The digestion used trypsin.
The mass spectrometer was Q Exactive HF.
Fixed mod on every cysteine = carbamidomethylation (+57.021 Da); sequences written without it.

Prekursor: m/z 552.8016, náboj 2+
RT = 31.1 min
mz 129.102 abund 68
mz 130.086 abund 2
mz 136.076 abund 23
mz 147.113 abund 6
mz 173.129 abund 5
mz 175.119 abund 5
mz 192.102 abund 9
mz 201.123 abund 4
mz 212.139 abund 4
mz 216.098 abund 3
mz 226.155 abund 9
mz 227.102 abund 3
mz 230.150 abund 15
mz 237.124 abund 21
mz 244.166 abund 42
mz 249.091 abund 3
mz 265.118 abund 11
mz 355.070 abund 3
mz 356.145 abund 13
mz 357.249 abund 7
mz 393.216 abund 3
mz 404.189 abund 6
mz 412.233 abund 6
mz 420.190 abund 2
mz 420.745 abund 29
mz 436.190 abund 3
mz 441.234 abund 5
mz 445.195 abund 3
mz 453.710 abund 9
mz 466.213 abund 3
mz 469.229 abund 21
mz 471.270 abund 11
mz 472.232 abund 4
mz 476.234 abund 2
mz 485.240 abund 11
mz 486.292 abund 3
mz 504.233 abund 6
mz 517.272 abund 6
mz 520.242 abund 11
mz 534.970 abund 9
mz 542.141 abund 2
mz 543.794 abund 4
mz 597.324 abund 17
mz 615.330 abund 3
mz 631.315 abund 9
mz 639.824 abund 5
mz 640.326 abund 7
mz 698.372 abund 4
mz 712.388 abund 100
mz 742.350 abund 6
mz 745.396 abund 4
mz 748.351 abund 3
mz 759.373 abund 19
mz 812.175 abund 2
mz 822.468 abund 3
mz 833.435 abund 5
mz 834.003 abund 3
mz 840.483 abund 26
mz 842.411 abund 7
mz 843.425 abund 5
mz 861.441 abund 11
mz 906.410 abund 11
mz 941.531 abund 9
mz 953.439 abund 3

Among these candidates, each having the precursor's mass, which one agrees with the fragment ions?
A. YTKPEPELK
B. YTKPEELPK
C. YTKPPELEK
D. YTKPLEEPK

YTKPEELPK, labeled B. Number of matched b and y ions: 10 for A, 14 for B, 9 for C and 11 for D.

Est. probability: 99%
Peak identities: y1-H2O (129.102); y1-NH3 (130.086); Imm-Y (136.076); y1 (147.113); internal TK-H2O (212.139); y2-H2O (226.155); internal PE (227.102); internal TK (230.150); a2 (237.124); y2 (244.166); b2 (265.118); internal PEE (356.145); y3 (357.249); b3 (393.216); y7-NH3 2+ (412.233); y7 2+ (420.745); internal PEEL (469.229); y8 2+ (471.270); y4 (486.292); precursor-H2O 2+ (543.794); y5-H2O (597.324); y5 (615.330); y6 (712.388); b6 (748.351); y7-H2O (822.468); a7 (833.435); y7 (840.483); b7-H2O (843.425); b7 (861.441); y8 (941.531)